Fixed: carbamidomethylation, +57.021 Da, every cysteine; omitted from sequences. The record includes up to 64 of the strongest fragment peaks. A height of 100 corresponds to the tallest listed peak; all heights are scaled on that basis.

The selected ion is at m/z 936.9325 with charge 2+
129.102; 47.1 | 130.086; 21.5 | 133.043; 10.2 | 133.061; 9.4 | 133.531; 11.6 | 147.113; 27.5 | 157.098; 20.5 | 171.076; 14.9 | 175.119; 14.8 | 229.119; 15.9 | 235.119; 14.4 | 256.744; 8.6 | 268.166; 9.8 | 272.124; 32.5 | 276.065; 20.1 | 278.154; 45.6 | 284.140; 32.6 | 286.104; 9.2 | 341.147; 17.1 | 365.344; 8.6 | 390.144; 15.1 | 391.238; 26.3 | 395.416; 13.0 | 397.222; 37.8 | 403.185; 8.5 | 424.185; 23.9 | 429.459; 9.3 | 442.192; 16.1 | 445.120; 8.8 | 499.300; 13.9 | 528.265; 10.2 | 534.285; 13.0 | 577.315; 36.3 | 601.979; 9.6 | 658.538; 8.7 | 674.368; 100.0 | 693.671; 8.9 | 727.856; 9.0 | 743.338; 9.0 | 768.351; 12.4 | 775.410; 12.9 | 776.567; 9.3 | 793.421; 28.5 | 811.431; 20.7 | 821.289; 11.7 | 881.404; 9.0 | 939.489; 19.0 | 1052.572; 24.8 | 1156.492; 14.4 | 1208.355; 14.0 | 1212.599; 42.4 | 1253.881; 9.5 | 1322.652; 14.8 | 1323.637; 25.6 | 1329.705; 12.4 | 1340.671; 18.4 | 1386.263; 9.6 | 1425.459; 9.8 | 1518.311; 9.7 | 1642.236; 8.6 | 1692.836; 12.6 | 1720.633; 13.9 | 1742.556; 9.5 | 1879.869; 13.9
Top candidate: [Carbamyl]-LDCTQCLQHPWLMK
Match probability: 99%
Error: +1.3 ppm | Matched intensity: 58% | Bond coverage: 12 of 13 | Organism: Homo sapiens
Peak assignments: 147.11 y1 | 278.15 y2 | 391.24 y3 | 577.32 y4 | 674.37 y5 | 811.43 y6 | 939.49 y7 | 1052.57 y8 | 1212.60 y9 | 1340.67 y10 | 157.10 b1 | 272.12 b2 | 821.29 b6 | 130.09 y1-NH3 | 1323.64 y10-NH3 | 129.10 a1 | 235.12 int HP | 276.07 int DC | 284.14 int PW | 390.14 int CTQ | 397.22 int PWL | 528.27 int PWLM | 534.29 int HPWL | 133.04 C(cam) immonium

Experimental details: The material is from Homo sapiens. Experimental condition: clinical group: histologically normal; time: adult; material: colon; extract: basic reversed-phase peptide fractionation; method: basic reversed-phase fractionation, LTQ Orbitrap Elite; fraction: 23. Enzymatic digestion was performed using trypsin. The fragmentation method was HCD.